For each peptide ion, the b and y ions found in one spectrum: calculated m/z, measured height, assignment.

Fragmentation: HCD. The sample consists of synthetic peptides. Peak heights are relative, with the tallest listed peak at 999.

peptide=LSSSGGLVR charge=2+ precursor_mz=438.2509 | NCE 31
175.12 117 y1
201.12 545 b2
274.19 43 y2
338.19 22 y7++
444.29 125 y4
501.31 306 y5
588.35 290 y6
675.38 999 y7
762.41 721 y8

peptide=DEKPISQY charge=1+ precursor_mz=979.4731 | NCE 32
182.08 13 y1
245.08 37 b2
310.14 106 y2
373.17 90 b3
397.17 256 y3
470.22 158 b4
510.26 19 y4
583.31 251 b5
607.31 999 y5
670.34 88 b6
735.40 181 y6
798.40 97 b7
864.45 48 y7

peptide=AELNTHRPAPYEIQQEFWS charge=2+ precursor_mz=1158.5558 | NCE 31
201.09 82 b2
292.13 113 y2
314.17 28 b3
428.21 19 b4
439.20 22 y3
495.76 14 b9++
529.26 39 b5
625.82 41 b11++
666.32 91 b6
690.34 482 b12++
696.30 22 y5
746.88 260 b13++
810.91 485 b14++
822.42 511 b7
824.36 22 y6
874.94 479 b15++
894.43 14 y14++
919.47 28 b8
939.46 999 b16++
990.51 350 b9
1012.99 403 b17++
1058.52 14 y17++
1066.48 13 y8
1087.56 18 b10
1106.03 93 b18++
1250.63 82 b11
1326.60 18 y10
1379.67 319 b12
1492.75 203 b13
1494.69 32 y12
1620.81 152 b14
1650.79 60 y13
1748.87 31 b15
1787.85 20 y14
1877.91 51 b16

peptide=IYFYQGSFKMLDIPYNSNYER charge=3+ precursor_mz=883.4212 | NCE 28
175.12 122 y1
277.15 442 b2
424.22 191 b3
521.73 672 y8++
578.28 52 y9++
668.30 97 y5
747.36 52 b12++
782.34 212 y6
821.90 42 y13++
945.41 170 y7
967.46 73 y16++
1042.46 999 y8
1113.02 75 y18++
1155.54 125 y9
1186.55 147 y19++
1265.60 57 b10
1270.57 110 y10
1493.71 91 b12

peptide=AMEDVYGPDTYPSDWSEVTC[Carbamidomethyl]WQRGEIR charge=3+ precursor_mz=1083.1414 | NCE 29
175.12 49 y1
203.08 150 b2
288.20 81 y2
332.13 59 b3
447.15 290 b4
474.27 18 y4
546.22 188 b5
652.83 12 y10++
709.29 60 b6
717.35 6 y11++
760.87 18 y12++
766.31 39 b7
853.91 315 y13++
911.42 16 y14++
954.94 17 y15++
1003.46 397 y16++
1079.44 6 b10
1084.99 132 y17++
1135.52 280 y18++
1193.03 58 y19++
1241.56 588 y20++
1270.07 999 y21++
1304.65 17 y10
1351.60 659 y22++
1401.13 52 y23++
1523.17 21 y25++
1706.81 23 y13

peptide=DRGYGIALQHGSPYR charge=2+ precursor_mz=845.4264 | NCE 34
175.12 155 y1
272.14 57 b2
329.16 8 b3
435.24 43 y3
522.27 16 y4
549.24 11 b5
579.29 51 y5
584.80 20 b11++
628.31 31 b12++
662.33 12 b6
716.35 59 y6
733.36 20 b7
758.37 13 b14++
787.91 278 y14++
844.41 44 y7
846.45 999 b8
957.49 31 y8
974.51 36 b9
1028.53 47 y9
1111.56 11 b10
1141.61 10 y10
1198.63 21 y11
1255.62 10 b12
1418.72 19 y13

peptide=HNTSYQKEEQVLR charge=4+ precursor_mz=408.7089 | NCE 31
175.12 678 y1
252.11 600 b2
288.20 999 y2
353.16 418 b3
387.27 629 y3
440.19 519 b4
451.26 196 y7++
494.73 35 b8++
515.33 167 y4
559.25 152 b9++
596.82 27 y9++
603.25 29 b5
644.37 203 y5
731.31 141 b6
773.42 405 y6
901.51 159 y7

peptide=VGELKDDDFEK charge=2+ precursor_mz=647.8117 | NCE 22
147.11 398 y1
157.10 133 b2
276.16 168 y2
286.14 546 b3
399.22 299 b4
423.22 619 y3
436.70 12 b8++
448.70 32 y7++
505.25 380 y8++
527.32 110 b5
538.25 271 y4
569.77 346 y9++
574.76 62 b10++
598.28 999 y10++
642.35 133 b6
653.28 159 y5
757.37 194 b7
768.30 421 y6
872.40 386 b8
896.40 358 y7
1009.48 207 y8
1019.47 107 b9
1148.51 317 b10
1195.55 41 y10

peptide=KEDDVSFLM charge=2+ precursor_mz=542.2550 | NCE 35
150.06 999 y1
258.14 34 b2
263.14 341 y2
337.65 12 b6++
373.17 48 b3
488.20 84 b4
587.27 135 b5
674.30 229 b6
821.37 698 b7
934.45 163 b8